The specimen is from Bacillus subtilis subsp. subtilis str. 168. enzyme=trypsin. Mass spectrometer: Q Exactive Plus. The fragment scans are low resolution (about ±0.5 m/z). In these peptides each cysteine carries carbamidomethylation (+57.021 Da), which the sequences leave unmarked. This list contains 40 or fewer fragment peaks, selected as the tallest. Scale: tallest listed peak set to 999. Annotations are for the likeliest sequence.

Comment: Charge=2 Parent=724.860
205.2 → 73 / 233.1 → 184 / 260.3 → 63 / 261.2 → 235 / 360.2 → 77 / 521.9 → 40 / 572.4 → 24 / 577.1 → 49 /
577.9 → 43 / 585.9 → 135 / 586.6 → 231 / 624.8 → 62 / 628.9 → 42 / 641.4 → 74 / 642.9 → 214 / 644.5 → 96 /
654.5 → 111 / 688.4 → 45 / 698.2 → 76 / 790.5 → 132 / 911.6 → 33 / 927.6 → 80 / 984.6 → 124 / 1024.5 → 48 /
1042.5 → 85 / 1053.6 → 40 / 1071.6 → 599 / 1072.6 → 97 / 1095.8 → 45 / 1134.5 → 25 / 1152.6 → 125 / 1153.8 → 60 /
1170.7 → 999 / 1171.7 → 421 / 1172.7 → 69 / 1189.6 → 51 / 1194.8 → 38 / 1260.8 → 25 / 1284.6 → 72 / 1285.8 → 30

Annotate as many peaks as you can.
{"y2+ +LK": 260.3, "y7+": 790.5, "y8+ +H": 927.6, "y9+ +G": 984.6, "y10+ +S": 1071.6, "y11+ +V": 1170.7, "y11++": 585.9, "y12++ +H": 654.5, "b11+": 1189.6, "y10-H2O+": 1053.6, "y11-H2O+": 1152.6, "b2-H2O+": 261.2, "b3-H2O+": 360.2, "b6-H2O+": 641.4, "b10-H2O+": 1042.5, "b12-H2O+": 1284.6, "b12-H2O++": 642.9, "a7+": 688.4, "y10+ M+1": 1072.6, "y11-H2O+ M+1": 1153.8, "y11+ M+1": 1171.7}

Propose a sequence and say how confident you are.
1. [Acetyl]-VHVSGHGSQEELK (0.85)
2. another sequence or form (0.15)

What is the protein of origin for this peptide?
Ribonuclease J2 (rnjB, O31760), residues 363 to 375.

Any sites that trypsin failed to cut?
It has none.

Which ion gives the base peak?
The signal at m/z 1170.7 corresponds to y11+, namely the last 11 residues (VSGHGSQEELK), charge 1+.

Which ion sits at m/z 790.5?
For m/z 790.5, the assignment is y7+: the last 7 residues (GSQEELK), charge 1+.